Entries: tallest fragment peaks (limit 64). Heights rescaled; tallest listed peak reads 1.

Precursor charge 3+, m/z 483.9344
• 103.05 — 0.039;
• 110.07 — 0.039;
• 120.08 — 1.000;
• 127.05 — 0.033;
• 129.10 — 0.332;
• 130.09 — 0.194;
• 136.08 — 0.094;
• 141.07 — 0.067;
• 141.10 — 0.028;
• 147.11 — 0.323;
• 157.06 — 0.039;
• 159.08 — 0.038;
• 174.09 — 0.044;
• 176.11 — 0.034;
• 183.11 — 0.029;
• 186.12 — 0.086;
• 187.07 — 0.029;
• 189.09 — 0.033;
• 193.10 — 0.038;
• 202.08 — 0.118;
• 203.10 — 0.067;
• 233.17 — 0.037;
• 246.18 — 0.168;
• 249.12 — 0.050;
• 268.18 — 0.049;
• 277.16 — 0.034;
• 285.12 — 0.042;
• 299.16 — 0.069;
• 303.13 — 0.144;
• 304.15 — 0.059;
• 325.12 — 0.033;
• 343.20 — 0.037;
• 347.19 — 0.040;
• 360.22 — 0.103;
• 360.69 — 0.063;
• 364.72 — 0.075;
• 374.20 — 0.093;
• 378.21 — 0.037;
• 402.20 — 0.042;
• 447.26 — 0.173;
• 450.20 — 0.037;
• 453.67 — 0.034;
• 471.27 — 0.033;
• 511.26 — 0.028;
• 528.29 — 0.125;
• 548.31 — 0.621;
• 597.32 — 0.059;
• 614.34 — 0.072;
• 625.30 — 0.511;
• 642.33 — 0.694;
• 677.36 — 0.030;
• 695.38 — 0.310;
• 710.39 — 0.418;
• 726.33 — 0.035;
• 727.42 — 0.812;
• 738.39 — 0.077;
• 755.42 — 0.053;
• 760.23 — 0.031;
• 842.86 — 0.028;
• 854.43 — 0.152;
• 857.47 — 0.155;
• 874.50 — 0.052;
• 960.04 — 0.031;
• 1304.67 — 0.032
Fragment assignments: 147.11 -> y(1) +K | 246.18 -> y(2) +V | 360.22 -> y(3) +N | 447.26 -> y(4) +S | 548.31 -> y(5) +T | 695.38 -> y(6) +F | 471.27 -> b(4) | 528.29 -> b(5) +G | 642.33 -> b(6) +N | 755.42 -> b(7) +L | 378.21 -> b(7)(2+) | 129.10 -> y(1)-H2O | 130.09 -> y(1)-NH3 | 343.20 -> y(3)-NH3 | 677.36 -> y(6)-H2O | 1304.67 -> y(12)-NH3 | 268.18 -> b(2)-NH3 | 511.26 -> b(5)-NH3 | 625.30 -> b(6)-NH3 | 738.39 -> b(7)-NH3 | 614.34 -> a(6) | 727.42 -> a(7) | 159.08 -> int GE-CO | 174.09 -> int SN-CO | 187.07 -> int GE | 189.09 -> int TS | 202.08 -> int SN | 249.12 -> int FT | 285.12 -> int TSN-H2O | 303.13 -> int TSN | 402.20 -> int TSNV | 450.20 -> int FTSN | 120.08 -> imm F
Matches:
1. KRGEGNLFTSNVK	0.99
Elemental formula: C62H104N20O20 | Matched intensity: 75% | Bonds covered: 9 of 12 | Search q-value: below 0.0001 | From protein: Elongation factor G (fusA, A0A0B7GWM9) | Measured neutral mass: 1448.781 Da | Order not fixed by the main ion series: K1-E4

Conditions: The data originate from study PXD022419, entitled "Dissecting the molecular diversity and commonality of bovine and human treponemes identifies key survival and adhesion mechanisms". Cell pellets lysed in SDS/DTT with heating and sonication, FASP digestion with trypsin, desalted; nanoLC on a 50 cm C18 column with a 90 min gradient; Q Exactive data-dependent top-10 HCD. Conditions of this sample: material: cell pellet. Protease used: trypsin. Instrument for these spectra: Q Exactive.